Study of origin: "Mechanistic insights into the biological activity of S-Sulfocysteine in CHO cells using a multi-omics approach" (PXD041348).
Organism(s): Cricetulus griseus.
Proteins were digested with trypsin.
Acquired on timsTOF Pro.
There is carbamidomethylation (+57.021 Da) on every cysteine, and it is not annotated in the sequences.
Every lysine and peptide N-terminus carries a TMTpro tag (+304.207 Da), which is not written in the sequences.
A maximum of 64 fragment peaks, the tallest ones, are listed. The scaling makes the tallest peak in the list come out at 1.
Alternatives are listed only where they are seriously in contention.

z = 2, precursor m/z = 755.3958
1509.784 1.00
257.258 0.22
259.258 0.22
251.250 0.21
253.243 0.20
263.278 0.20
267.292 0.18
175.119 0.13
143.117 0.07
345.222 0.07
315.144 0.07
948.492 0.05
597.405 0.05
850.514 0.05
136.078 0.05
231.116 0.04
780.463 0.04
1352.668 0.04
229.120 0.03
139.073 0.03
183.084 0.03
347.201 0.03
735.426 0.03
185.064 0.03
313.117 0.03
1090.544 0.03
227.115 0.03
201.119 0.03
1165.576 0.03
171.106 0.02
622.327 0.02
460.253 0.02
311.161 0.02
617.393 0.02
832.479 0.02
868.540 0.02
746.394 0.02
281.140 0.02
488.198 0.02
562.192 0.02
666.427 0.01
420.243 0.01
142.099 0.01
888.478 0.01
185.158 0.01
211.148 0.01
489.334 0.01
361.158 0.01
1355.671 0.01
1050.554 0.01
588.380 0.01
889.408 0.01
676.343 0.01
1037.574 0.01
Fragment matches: 175.119 is y1 +R | 345.222 is y3 +GI | 460.253 is y4 +D | 888.478 is y8 | 1090.544 is y10 +AM | 420.243 is b1 +D | 622.327 is b3 +AM | 1050.554 is b7 | 1165.576 is b8 +D | 746.394 is precursor-H2O++
Best match: DAMITVDDGIR 90%
Monoisotopic mass: 1508.7829 Da